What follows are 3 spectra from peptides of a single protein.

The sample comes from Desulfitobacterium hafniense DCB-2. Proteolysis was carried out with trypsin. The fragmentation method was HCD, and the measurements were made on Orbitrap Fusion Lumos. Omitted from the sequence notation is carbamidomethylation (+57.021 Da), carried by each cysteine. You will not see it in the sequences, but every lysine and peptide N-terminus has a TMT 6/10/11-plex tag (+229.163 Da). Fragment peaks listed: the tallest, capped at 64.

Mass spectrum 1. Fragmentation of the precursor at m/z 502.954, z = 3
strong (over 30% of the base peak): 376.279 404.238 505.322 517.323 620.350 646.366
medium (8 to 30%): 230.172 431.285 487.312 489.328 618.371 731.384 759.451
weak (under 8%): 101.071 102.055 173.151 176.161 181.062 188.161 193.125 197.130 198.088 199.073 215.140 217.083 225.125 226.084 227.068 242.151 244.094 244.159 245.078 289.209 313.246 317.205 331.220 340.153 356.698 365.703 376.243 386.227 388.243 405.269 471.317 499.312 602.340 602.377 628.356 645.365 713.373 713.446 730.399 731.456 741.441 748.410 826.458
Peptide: SSLELQDEK, almost certain, 99%
Ion assignments: 646.366: b4, 517.323: b3, 620.350: y3, 376.279: y1, 505.322: y2, 404.238: b2, 230.172: tag ion, 618.371: a4, 489.328: a3, 731.384: y4-17, 487.312: y2-18, 759.451: b5, 365.703: y4-18^2+, 748.410: y4, 102.055: Imm-E, 317.205: b1, 101.071: Imm-Q, 376.243: a2, 227.068: internal DE-18, 242.151: internal LQ, 386.227: b2-18, 499.312: b3-18, 244.094: internal QD, 244.159: y2-18^2+, 731.456: a5, 602.340: y3-18, 628.356: b4-18, 217.083: internal DE-28, 730.399: y4-18, 289.209: a1, 245.078: internal DE, 741.441: b5-18

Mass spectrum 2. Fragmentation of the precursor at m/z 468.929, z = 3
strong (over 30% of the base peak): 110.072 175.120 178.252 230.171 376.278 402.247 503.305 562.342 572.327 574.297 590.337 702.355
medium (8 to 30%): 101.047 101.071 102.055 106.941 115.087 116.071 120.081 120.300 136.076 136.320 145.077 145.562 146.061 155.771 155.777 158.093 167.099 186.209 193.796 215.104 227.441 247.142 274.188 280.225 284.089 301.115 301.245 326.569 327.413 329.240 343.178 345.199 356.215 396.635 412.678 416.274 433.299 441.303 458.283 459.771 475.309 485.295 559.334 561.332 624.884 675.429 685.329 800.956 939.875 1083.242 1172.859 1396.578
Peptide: VSSSIQGDQVR, almost certain, 99%
Ion assignments: 590.337: b4, 230.171: tag ion, 503.305: b3, 574.297: y5, 175.120: y1, 572.327: b4-18, 402.247: y3, 562.342: a4, 702.355: y6, 685.329: y6-17, 329.240: b1, 416.274: b2, 158.093: y1-17, 101.071: Imm-Q, 301.115: internal QGD, 301.245: a1, 475.309: a3, 485.295: b3-18, 274.188: y2

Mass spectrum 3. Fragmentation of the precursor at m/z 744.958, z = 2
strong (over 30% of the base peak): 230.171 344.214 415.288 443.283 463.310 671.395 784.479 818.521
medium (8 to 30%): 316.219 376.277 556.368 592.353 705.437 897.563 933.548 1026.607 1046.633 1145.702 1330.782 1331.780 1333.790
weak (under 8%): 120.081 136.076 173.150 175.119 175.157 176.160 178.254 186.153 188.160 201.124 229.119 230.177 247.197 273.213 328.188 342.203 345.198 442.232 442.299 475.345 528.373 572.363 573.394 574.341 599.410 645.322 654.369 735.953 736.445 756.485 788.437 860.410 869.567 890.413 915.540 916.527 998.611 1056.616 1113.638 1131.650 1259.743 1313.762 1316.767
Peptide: NVIDILESK, almost certain, 99%
Ion assignments: 671.395: b4, 230.171: tag ion, 344.214: b1, 443.283: b2, 463.310: y2, 818.521: y5, 784.479: b5, 415.288: a2, 933.548: y6, 705.437: y4, 1046.633: y7, 556.368: b3, 592.353: y3, 376.277: y1, 897.563: b6, 1026.607: b7, 316.219: a1, 1145.702: y8, 736.445: precursor-17^2+, 654.369: b4-17, 528.373: a3, 1113.638: b8, 342.203: internal IDI, 574.341: y3-18, 756.485: a5, 735.953: precursor-18^2+, 328.188: internal VID, 201.124: internal ID-28, 229.119: internal ID, 916.527: y6-17, 998.611: a7, 869.567: a6, 915.540: y6-18

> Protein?
Nucleotide-binding protein Dhaf_3127 (Dhaf_3127, B8G089).

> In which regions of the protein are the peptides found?
SSLELQDEK (40-48), NVIDILESK (61-69), VSSSIQGDQVR (122-132).

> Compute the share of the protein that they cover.
29 of the 163 residues, or 18%.